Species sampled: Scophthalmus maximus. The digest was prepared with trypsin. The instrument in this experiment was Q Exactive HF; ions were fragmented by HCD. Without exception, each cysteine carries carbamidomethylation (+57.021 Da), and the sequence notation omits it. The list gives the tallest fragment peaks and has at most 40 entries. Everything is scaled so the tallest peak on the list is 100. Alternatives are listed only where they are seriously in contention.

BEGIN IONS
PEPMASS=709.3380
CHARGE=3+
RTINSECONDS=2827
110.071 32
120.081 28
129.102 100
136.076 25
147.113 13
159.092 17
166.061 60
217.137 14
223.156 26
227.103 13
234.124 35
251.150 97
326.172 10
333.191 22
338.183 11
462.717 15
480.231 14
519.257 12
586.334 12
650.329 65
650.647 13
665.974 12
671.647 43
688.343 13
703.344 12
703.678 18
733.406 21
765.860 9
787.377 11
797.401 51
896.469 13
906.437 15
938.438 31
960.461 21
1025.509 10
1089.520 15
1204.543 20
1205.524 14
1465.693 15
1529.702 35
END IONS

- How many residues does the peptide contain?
  Number of residues: 17.

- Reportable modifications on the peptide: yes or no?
  Yes. What should be reported: oxidation on M15.

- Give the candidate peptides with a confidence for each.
  IHSMKPEVDEYFGLM[Oxidation]WK, secure

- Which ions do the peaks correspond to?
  {"110.071": "imm H", "120.081": "imm F", "129.102": "y1-H2O", "136.076": "imm Y", "147.113": "y1", "159.092": "imm W", "223.156": "a2", "227.103": "int PE", "251.150": "b2", "326.172": "int PEV", "333.191": "y2", "338.183": "b3", "480.231": "y3", "519.257": "b9 2+", "586.334": "y5-CH4SO", "650.329": "y5", "671.647": "y16 3+", "703.344": "precursor-H2O 3+", "703.678": "precursor-NH3 3+", "733.406": "y6-CH4SO", "797.401": "y6", "896.469": "y7-CH4SO", "906.437": "y15-CH4SO 2+", "938.438": "y15 2+", "960.461": "y7", "1025.509": "y8-CH4SO", "1089.520": "y8", "1204.543": "y9", "1465.693": "y12-CH4SO", "1529.702": "y12"}